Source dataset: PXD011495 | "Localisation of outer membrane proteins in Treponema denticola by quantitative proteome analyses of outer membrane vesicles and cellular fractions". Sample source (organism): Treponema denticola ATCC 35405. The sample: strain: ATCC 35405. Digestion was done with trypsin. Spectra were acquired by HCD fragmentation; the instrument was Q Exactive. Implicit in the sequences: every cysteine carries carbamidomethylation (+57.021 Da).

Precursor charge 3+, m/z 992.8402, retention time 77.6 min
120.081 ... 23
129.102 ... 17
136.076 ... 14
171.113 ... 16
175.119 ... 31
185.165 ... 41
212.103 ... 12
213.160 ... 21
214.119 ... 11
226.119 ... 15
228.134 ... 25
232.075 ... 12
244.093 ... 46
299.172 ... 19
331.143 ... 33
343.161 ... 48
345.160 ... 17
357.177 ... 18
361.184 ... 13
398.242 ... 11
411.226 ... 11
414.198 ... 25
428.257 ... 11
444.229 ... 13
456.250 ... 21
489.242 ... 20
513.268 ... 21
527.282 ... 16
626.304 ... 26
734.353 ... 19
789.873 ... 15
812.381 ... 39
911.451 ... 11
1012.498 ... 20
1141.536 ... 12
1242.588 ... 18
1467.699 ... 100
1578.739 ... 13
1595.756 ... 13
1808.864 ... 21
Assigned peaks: 175.119 (y1 +R) | 361.184 (y3 +AD) | 489.242 (y4 +Q) | 626.304 (y5 +H) | 812.381 (y6 +W) | 911.451 (y7 +V) | 1012.498 (y8 +T) | 1141.536 (y9 +E) | 1242.588 (y10 +T) | 1467.699 (y12 +PQ) | 734.353 (y12++) | 1595.756 (y13 +Q) | 1808.864 (y16 +GGV) | 213.160 (b2 +VL) | 456.250 (b5 +DGA) | 1578.739 (y13-NH3) | 789.873 (y13-NH3++) | 185.165 (a2) | 171.113 (internal-AV) | 214.119 (internal-VGG) | 226.119 (internal-QP) | 228.134 (internal-VQ) | 232.075 (internal-CA) | 244.093 (internal-DGA) | 299.172 (internal-GAVA) | 331.143 (internal-CAV) | 343.161 (internal-DGAV) | 345.160 (internal-LCA) | 357.177 (internal-LDGA) | 444.229 (internal-AVLC)
Proposed sequence: VLDGAVAVLCAVGGVQPQTETVWHQADR (confidence 99%)
Modified residues: only the fixed ones
Formula: C129H206N38O41S
Calculated monoisotopic mass: 2975.4923 Da
Backbone bonds with an ion: 14 of 27
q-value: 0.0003
From protein: Elongation factor G 1 (fusA1, Q73R08)
Species: Treponema denticola
Residues whose order the peaks leave open: V1-L2, D3-A5, V6-V12, G13-V15, P17-Q18, A26-D27